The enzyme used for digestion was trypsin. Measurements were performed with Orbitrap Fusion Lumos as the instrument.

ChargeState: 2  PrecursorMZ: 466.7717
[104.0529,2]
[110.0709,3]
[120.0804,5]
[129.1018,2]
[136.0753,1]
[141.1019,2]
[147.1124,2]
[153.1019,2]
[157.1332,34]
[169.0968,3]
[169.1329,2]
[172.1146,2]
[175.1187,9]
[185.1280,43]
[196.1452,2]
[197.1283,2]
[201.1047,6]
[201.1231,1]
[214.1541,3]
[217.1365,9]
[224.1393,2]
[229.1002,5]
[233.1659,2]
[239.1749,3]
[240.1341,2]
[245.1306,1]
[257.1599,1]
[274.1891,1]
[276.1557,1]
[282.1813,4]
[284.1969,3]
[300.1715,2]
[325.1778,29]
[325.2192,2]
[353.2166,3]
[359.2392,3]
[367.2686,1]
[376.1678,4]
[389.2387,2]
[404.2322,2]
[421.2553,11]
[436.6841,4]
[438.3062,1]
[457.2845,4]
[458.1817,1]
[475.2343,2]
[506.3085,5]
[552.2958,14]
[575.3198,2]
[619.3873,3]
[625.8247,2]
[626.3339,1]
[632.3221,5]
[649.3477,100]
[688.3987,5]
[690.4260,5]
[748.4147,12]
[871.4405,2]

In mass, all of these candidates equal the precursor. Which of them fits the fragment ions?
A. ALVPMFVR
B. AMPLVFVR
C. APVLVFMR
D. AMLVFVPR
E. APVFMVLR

Which one? A, ALVPMFVR. b and y ions matched in the spectrum: 9 for A, 3 for B, 3 for C, 1 for D and 2 for E.

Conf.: 99%
Assigned peaks: 104.0529 = Imm-M, 120.0804 = Imm-F, 157.1332 = a2, 169.1329 = VP-CO internal, 175.1187 = y1, 185.1280 = b2, 197.1283 = VP internal, 201.1047 = PM-CO internal, 229.1002 = PM internal, 257.1599 = y2-NH3, 274.1891 = y2, 284.1969 = b3, 325.1778 = y5^2+, 376.1678 = PMF internal, 404.2322 = y3-NH3, 421.2553 = y3, 475.2343 = VPMF internal, 552.2958 = y4, 632.3221 = y5-NH3, 649.3477 = y5, 748.4147 = y6
Looks chimeric with: QLALFLAR (2+), giving 359.2392 = y3, 506.3085 = y4, 619.3873 = y5, 690.4260 = y6